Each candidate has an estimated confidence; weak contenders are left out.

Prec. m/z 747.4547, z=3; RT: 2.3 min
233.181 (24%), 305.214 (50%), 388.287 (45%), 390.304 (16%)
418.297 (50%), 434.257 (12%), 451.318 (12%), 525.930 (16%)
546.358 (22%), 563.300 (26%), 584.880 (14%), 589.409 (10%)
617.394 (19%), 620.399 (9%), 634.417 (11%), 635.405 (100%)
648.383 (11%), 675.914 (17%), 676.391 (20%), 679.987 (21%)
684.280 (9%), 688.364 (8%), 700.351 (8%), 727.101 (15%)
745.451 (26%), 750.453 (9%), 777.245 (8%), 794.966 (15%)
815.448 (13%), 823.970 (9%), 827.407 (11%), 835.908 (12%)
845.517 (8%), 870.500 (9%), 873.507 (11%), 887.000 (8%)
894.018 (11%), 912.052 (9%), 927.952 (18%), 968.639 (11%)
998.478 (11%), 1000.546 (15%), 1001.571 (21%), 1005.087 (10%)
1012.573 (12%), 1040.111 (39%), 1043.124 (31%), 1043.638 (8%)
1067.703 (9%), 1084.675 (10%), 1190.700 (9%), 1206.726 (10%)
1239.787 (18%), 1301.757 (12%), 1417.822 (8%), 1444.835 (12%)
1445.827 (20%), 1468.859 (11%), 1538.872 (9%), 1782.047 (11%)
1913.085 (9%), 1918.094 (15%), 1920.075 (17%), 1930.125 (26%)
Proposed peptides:
* (+304.21)-IQAQQQATK(+304.21)PSK(+304.21): 99%
PTMs: a TMTpro tag on the N-terminus, a TMTpro tag on K9 and a TMTpro tag on K12 | Elemental formula: C80[13C]21H173N21[15N]6O28 | Calculated monoisotopic mass: 2239.3470 Da | Precursor mass error: -2.1 ppm | Matched intensity: 39% | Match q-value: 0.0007 | From protein: SRC kinase signaling inhibitor 1 (SRCIN1, Q9C0H9) | Residues: 1134-1145 | Organism: Homo sapiens | Observed mass: 2239.342 Da | Stretches of unproven order: P10-S11
What each peak is: intact tag = 305.214, a1 = 390.304, b1 = 418.297, y1 = 451.318, b2 = 546.358, y5^2+ = 584.880, b3 = 617.394, y6^2+ = 620.399, y3 = 635.405, y7-17^2+ = 675.914, b4 = 745.451, b9-17^2+ = 794.966, a5 = 845.517, b5 = 873.507, b11-17^2+ = 887.000, b6 = 1001.571, y4 = 1067.703, y6 = 1239.787

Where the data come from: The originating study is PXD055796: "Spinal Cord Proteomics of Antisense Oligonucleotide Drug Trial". Biological source: Homo sapiens. Sample conditions: run type: fraction series; material: spinal cord tissue; extract: high-pH reversed-phase peptide fraction; fraction: 23. Cleaved with trypsin. MS2 spectra: HCD, acquired on Orbitrap Astral.